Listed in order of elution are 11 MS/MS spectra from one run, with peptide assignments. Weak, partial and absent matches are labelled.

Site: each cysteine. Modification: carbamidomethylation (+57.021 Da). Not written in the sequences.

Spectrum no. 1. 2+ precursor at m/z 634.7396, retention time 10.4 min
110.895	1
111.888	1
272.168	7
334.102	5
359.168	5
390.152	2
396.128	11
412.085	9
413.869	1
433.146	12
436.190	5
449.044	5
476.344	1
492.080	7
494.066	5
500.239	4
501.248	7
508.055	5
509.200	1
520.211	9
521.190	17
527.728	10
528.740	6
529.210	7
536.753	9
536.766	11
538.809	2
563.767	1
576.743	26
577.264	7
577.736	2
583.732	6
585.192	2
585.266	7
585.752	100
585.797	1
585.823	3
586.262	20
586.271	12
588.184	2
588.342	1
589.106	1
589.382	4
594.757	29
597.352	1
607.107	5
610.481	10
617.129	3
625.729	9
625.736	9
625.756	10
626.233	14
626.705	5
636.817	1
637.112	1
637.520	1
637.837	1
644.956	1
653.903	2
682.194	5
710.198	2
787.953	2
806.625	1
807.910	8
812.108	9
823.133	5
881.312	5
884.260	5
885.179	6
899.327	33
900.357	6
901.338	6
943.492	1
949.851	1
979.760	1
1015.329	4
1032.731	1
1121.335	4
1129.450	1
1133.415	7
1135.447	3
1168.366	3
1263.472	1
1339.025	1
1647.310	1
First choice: IDRDSY[+79.9663]S[+79.9663]PR
Reliability: 85%
Lower-ranked matches: IDRDS[+79.9663]Y[+79.9663]SPR [5%]; IDRDS[+79.9663]YS[+79.9663]PR [5%]
Formula: C46H75N15O23P2; Bond coverage: 4 of 8
Peak identities (first sequence): 272.168 -> y2, 682.194 -> y4, 884.260 -> y6, 500.239 -> b4, 529.210 -> y8-H3PO4^2+, 899.327 -> b7-H3PO4, 585.752 -> precursor-H3PO4^2+, 625.736 -> precursor-H2O^2+, 626.233 -> precursor-NH3^2+, 359.168 -> internal RDS

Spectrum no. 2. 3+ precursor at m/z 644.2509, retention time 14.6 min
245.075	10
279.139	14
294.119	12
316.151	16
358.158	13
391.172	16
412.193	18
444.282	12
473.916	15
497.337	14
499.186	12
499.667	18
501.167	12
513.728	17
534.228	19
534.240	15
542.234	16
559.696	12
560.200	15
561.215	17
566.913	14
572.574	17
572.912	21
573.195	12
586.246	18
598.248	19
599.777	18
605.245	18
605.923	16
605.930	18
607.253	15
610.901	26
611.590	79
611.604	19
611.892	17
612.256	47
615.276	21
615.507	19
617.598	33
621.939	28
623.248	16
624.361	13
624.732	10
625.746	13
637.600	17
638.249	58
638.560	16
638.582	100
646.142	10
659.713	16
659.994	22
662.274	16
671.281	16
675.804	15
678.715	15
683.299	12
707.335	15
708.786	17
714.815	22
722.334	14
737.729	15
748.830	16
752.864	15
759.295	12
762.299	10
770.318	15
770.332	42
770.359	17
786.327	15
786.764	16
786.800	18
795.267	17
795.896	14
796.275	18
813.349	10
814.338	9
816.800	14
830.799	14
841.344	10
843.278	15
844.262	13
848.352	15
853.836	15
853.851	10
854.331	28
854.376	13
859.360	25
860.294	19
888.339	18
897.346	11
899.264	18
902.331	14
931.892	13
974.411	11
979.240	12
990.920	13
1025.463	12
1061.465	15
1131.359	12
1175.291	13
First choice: HSS[+79.9663]PTEERDEPAY[+79.9663]PR
Reliability: 85%
Lower-ranked matches: HS[+79.9663]SPTEERDEPAY[+79.9663]PR [10%]
Formula: C74H113N23O34P2; Bond coverage: 10 of 14
Peak identities (first sequence): 586.246 -> y4, 683.299 -> y5, 542.234 -> y8^2+, 671.281 -> y10^2+, 770.332 -> y12^2+, 853.836 -> y13^2+, 897.346 -> y14^2+, 245.075 -> b4^2+, 560.200 -> b9^2+, 624.732 -> b10^2+, 708.786 -> b12^2+, 598.248 -> y9-NH3^2+, 662.274 -> y10-H2O^2+, 848.352 -> y14-H3PO4^2+, 888.339 -> y14-H2O^2+, 294.119 -> b3-H3PO4, 391.172 -> b4-H3PO4, 611.590 -> precursor-H3PO4^3+, 638.249 -> precursor-H2O^3+, 638.582 -> precursor-NH3^3+, 854.331 -> y13^2+ iso1

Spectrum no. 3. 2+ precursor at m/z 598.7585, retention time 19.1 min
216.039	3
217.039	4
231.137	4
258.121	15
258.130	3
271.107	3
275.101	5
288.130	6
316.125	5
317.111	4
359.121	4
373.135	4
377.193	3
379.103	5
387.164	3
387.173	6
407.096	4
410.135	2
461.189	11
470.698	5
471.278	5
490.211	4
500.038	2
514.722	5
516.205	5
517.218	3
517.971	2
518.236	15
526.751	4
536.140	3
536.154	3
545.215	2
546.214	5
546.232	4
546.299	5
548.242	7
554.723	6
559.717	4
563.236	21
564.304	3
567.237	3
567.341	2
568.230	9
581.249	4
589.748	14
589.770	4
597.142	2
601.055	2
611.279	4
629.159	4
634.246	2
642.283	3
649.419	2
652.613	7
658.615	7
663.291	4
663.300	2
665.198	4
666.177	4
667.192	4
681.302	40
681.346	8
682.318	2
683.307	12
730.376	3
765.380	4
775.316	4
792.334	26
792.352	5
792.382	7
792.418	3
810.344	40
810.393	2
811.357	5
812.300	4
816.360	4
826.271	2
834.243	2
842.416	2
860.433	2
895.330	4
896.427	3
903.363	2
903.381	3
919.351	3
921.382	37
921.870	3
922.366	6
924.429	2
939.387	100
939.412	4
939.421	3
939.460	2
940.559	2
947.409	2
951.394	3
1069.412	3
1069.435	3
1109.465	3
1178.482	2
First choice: AWEEYY[+79.9663]KK
Reliability: 98%
Lower-ranked matches: none in contention
Formula: C54H74N11O18P; Bond coverage: 5 of 7
Peak identities: 518.236 -> y3, 681.302 -> y4, 810.344 -> y5, 939.387 -> y6, 563.236 -> y7^2+, 258.121 -> b2, 387.164 -> b3, 516.205 -> b4, 663.291 -> y4-H2O, 792.334 -> y5-H2O, 921.382 -> y6-H2O, 922.366 -> y6-NH3, 461.189 -> y6-H2O^2+, 554.723 -> y7-NH3^2+, 589.748 -> precursor-H2O^2+, 536.140 -> internal EYY[+79.9663], 216.039 -> Y(ph) immonium

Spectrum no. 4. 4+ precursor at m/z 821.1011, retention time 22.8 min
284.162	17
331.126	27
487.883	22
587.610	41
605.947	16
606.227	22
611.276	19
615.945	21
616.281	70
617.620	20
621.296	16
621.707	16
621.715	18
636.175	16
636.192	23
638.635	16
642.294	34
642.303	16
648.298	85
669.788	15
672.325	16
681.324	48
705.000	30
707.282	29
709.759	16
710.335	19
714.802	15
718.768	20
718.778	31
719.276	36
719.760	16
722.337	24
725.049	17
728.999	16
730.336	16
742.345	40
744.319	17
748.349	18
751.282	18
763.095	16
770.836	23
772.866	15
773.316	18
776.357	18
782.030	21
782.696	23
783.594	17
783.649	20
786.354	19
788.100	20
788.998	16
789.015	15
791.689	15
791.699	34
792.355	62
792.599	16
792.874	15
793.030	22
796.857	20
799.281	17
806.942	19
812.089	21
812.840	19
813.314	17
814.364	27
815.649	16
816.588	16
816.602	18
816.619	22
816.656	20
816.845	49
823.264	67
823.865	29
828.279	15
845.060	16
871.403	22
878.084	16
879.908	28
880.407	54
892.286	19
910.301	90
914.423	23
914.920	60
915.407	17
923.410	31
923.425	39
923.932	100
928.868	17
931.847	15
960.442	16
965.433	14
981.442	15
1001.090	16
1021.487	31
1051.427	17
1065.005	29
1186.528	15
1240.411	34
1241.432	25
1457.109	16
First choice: SPSPSSPAAVNHHSSSDISPVSNESTSS[+79.9663]S[+79.9663]PGK
Reliability: 35%
Lower-ranked matches: SPSPSSPAAVNHHSSSDISPVSNESTS[+79.9663]SS[+79.9663]PGK [25%]; SPSPSSPAAVNHHSSSDISPVSNEST[+79.9663]SSS[+79.9663]PGK [10%]; SPSPSSPAAVNHHSSSDISPVSNESTS[+79.9663]S[+79.9663]SPGK [10%]; something unlisted [20%]
Peak identities (first sequence): 823.264 -> y7, 910.301 -> y8, 1240.411 -> y11, 718.768 -> y13^2+, 1457.109 -> y28^2+, 722.337 -> b15^2+, 879.908 -> b18^2+, 923.425 -> b19^2+, 615.945 -> b19^3+, 648.298 -> b20^3+, 1021.487 -> b21^2+, 681.324 -> b21^3+, 1065.005 -> b22^2+, 710.335 -> b22^3+, 748.349 -> b23^3+, 1186.528 -> b24^2+, 284.162 -> y3-NH3, 892.286 -> y8-H2O, 669.788 -> y13-H3PO4^2+, 709.759 -> y13-H2O^2+, 814.364 -> b17-H2O^2+, 871.403 -> b18-NH3^2+, 914.423 -> b19-H2O^2+, 914.920 -> b19-NH3^2+, 816.588 -> precursor-H2O^4+, 816.845 -> precursor-NH3^4+, 331.126 -> internal SNE, 880.407 -> b18^2+ iso1

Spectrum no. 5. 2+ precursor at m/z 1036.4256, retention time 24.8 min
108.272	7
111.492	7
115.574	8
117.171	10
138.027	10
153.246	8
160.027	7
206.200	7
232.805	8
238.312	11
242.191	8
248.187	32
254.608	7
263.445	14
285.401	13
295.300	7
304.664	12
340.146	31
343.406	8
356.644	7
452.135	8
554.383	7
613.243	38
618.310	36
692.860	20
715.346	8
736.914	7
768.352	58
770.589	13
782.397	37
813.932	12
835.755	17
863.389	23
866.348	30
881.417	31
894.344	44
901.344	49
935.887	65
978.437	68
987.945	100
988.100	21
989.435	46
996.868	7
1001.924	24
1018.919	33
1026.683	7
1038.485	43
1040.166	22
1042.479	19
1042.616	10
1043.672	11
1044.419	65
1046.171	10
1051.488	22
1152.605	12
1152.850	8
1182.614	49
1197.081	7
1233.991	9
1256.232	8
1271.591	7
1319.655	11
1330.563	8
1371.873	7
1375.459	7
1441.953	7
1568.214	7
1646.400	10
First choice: AMHQAQTMEGCSS[+79.9663]PMVVK
Reliability: 45%
Lower-ranked matches: AMHQAQTMEGCS[+79.9663]SPMVVK [15%]; something unlisted [40%]
Peak identities (first sequence): 1044.419 -> y9, 340.146 -> b3, 768.352 -> b7

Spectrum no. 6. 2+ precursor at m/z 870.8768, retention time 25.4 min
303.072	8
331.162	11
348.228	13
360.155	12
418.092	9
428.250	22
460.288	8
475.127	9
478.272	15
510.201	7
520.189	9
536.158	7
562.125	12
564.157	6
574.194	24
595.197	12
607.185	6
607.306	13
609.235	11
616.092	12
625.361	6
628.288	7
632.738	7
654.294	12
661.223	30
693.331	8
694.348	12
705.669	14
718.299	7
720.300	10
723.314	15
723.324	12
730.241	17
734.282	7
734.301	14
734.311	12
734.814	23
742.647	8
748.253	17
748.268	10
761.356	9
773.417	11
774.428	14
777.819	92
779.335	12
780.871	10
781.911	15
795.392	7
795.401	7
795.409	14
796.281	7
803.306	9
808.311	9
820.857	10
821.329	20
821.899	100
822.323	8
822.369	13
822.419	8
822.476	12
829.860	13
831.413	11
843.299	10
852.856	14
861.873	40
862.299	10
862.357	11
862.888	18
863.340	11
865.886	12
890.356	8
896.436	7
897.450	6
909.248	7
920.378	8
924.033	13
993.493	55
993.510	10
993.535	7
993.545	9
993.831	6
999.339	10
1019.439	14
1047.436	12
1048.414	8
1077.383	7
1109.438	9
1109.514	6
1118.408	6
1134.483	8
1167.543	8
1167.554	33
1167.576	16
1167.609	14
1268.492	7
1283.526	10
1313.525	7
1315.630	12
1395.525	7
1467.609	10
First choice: VSSGY[+79.9663]SSPTTSEMSIK
Reliability: 99%
Lower-ranked matches: none in contention
Formula: C69H114N17O31PS; Bond coverage: 12 of 15
Peak identities: 478.272 -> y4, 607.306 -> y5, 694.348 -> y6, 795.392 -> y7, 896.436 -> y8, 993.493 -> y9, 1167.554 -> y11, 1467.609 -> y13, 734.311 -> y13^2+, 777.819 -> y14^2+, 821.329 -> y15^2+, 331.162 -> b4, 574.194 -> b5, 661.223 -> b6, 748.253 -> b7, 730.241 -> b7-H2O, 821.899 -> precursor-H3PO4^2+, 861.873 -> precursor-H2O^2+, 862.357 -> precursor-NH3^2+

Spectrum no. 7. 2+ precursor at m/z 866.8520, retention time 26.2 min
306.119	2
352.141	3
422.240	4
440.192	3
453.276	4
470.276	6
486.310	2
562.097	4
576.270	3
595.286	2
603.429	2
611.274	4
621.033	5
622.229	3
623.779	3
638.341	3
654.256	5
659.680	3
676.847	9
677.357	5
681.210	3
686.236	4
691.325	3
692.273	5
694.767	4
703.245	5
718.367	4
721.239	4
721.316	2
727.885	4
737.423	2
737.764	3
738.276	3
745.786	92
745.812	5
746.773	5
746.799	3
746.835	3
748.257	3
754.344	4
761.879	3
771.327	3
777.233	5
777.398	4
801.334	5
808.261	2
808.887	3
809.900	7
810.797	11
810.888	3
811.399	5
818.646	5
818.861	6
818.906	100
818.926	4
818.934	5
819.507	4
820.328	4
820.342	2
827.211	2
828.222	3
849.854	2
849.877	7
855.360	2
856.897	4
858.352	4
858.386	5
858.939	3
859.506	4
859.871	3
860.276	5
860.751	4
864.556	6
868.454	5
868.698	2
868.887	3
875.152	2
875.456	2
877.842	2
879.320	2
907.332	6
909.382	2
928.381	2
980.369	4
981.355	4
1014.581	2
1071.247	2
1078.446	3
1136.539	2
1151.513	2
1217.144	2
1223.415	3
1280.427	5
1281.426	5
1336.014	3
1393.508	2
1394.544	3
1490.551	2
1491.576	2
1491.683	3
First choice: IEPLGY[+79.9663]CEDAESNR
Reliability: 99%
Lower-ranked matches: none in contention
Formula: C68H106N19O30PS; Bond coverage: 7 of 13
Peak identities: 576.270 -> y5, 820.342 -> y7, 980.369 -> y8, 1223.415 -> y9, 1280.427 -> y10, 1393.508 -> y11, 1490.551 -> y12, 745.786 -> y12^2+, 453.276 -> b4, 858.352 -> precursor-NH3^2+, 1281.426 -> y10 iso1

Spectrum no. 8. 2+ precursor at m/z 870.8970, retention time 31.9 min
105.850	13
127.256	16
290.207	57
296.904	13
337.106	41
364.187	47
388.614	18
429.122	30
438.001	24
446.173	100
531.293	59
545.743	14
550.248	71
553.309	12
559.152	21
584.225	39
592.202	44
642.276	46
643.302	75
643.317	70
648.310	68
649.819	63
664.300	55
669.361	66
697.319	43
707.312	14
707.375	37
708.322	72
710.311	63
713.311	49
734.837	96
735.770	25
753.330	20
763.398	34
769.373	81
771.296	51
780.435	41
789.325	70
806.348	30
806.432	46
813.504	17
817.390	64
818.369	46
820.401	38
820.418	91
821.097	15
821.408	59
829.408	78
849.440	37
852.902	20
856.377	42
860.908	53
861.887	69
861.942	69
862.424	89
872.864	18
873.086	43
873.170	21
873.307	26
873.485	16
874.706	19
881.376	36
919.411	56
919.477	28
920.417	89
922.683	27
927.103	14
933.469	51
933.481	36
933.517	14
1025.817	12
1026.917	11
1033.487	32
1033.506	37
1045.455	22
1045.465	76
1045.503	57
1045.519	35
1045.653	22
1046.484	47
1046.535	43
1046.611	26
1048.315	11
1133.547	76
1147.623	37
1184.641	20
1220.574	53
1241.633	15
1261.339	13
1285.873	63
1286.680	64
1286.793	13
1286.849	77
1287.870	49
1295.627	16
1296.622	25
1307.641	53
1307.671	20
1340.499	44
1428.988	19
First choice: ICGDIHGQY[+79.9663]TDLLR
Reliability: 90%
Lower-ranked matches: none in contention
Formula: C71H114N21O26PS; Bond coverage: 5 of 13
Peak identities: 1045.465 -> y8, 1295.627 -> y10, 648.310 -> y10^2+, 446.173 -> b4, 753.330 -> b7, 881.376 -> b8, 1340.499 -> b11, 697.319 -> y11-NH3^2+, 861.887 -> precursor-H2O^2+, 1296.622 -> y10 iso1

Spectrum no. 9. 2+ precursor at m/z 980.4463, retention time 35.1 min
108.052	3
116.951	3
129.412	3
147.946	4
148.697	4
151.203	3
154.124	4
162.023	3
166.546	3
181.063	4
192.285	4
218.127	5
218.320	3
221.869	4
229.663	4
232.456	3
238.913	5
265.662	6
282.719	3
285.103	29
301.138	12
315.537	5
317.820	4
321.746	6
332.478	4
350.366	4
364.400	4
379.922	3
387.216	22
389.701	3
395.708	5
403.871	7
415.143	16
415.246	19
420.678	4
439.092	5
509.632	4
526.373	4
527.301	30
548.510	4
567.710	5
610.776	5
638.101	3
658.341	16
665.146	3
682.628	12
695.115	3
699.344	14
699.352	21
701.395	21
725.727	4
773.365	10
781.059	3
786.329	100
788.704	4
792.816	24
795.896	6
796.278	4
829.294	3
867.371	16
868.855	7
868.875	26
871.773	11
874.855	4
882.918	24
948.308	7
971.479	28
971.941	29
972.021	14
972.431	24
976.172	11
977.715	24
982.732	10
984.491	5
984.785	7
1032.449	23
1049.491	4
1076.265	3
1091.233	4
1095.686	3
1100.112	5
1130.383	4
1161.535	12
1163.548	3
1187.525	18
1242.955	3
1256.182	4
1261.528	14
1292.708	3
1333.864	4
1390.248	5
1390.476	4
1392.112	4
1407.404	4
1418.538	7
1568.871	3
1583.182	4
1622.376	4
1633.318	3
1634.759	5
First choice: IIYHMDEEETPY[+79.9663]LVK
Reliability: 90%
Lower-ranked matches: none in contention
Formula: C86H131N18O30PS; Bond coverage: 5 of 14
Peak identities: 699.344 -> y5, 1187.525 -> y9, 867.371 -> y13^2+, 527.301 -> b4, 658.341 -> b5, 773.365 -> b6, 1261.528 -> b10, 971.941 -> precursor-NH3^2+

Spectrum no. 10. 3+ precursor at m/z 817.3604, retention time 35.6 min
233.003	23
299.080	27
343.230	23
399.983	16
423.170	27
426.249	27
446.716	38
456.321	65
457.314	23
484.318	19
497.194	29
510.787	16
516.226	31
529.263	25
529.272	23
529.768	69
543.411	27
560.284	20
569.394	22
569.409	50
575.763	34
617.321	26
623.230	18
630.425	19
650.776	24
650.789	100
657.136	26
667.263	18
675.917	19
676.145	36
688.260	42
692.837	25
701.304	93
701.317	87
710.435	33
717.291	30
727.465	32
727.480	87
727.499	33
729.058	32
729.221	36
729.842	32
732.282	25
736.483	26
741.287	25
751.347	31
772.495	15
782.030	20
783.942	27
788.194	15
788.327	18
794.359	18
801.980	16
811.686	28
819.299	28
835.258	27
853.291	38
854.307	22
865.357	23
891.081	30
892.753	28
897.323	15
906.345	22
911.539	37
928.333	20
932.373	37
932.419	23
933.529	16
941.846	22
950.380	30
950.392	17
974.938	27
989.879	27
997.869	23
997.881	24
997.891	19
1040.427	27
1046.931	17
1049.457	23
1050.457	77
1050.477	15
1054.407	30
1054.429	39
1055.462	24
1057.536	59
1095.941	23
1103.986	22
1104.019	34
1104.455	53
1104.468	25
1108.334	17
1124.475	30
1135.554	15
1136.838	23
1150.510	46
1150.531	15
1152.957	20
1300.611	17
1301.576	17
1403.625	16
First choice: KLDDSCSGSVTY[+79.9663]SY[+79.9663]SALIVPK
Reliability: 90%
Lower-ranked matches: none in contention
Formula: C100H162N24O41P2S; Bond coverage: 9 of 20
Peak identities: 343.230 -> y3, 456.321 -> y4, 569.409 -> y5, 727.465 -> y7, 1057.536 -> y9, 529.272 -> y9^2+, 650.789 -> y10^2+, 701.304 -> y11^2+, 794.359 -> y13^2+, 950.392 -> b9, 1049.457 -> b10, 1150.510 -> b11, 575.763 -> b11^2+, 997.881 -> b17^2+, 1054.429 -> b18^2+, 710.435 -> y7-NH3, 1095.941 -> y19-H2O^2+, 1152.957 -> y20-NH3^2+, 788.327 -> b7-H2O, 423.170 -> b8-H2O^2+, 932.373 -> b9-H2O, 516.226 -> b10-H2O^2+, 688.260 -> b12-H2O^2+, 732.282 -> b13-NH3^2+, 853.291 -> b14-H2O^2+, 811.686 -> precursor-NH3^3+

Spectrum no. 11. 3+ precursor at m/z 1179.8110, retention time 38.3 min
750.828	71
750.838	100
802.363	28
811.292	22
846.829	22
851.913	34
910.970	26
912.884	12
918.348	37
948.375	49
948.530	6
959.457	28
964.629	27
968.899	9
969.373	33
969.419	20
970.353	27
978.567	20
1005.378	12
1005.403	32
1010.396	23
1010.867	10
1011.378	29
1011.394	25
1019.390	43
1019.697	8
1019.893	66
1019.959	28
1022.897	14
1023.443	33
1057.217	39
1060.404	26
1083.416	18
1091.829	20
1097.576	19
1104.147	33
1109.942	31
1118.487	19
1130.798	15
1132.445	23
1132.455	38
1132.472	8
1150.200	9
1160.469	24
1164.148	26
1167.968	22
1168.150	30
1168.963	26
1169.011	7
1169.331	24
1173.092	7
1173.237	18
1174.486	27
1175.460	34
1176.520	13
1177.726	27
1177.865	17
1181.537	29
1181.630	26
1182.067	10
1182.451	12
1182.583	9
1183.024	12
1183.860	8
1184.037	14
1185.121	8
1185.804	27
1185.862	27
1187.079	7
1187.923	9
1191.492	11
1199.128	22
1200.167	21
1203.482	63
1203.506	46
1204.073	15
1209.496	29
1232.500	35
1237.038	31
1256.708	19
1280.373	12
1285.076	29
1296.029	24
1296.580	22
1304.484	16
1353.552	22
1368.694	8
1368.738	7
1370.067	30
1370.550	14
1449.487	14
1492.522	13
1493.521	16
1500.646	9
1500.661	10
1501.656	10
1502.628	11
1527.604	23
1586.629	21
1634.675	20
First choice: TEDSIRDY[+79.9663]EDGMEVDTTPTVAGQFEDADVDH
Reliability: 85%
Lower-ranked matches: something unlisted [15%]
Formula: C143H214N37O64PS; Bond coverage: 9 of 30
Peak identities: 1132.455 -> y10, 1203.482 -> y11, 1500.661 -> y14, 750.838 -> y14^2+, 1023.443 -> y19^2+, 1060.404 -> b8, 1304.484 -> b10, 1492.522 -> b12, 811.292 -> b13^2+, 918.348 -> b15^2+, 1019.390 -> b17^2+, 1167.968 -> b20^2+, 1296.029 -> b23^2+, 1010.396 -> b17-H2O^2+, 1010.867 -> b17-NH3^2+, 1109.942 -> b19-NH3^2+, 1019.893 -> b17^2+ iso1, 1493.521 -> b12 iso1, 1501.656 -> y14 iso1

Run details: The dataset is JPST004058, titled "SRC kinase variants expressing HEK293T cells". Taxon: Homo sapiens. Lysate digested with EasyPep Mini kit; phosphopeptides enriched with High-Select TiO2 kit; LC-MS/MS. Sample details: strain: HEK293T; material: cell lysate; extract: TiO2 phosphopeptide enrichment. The digesting enzyme was trypsin.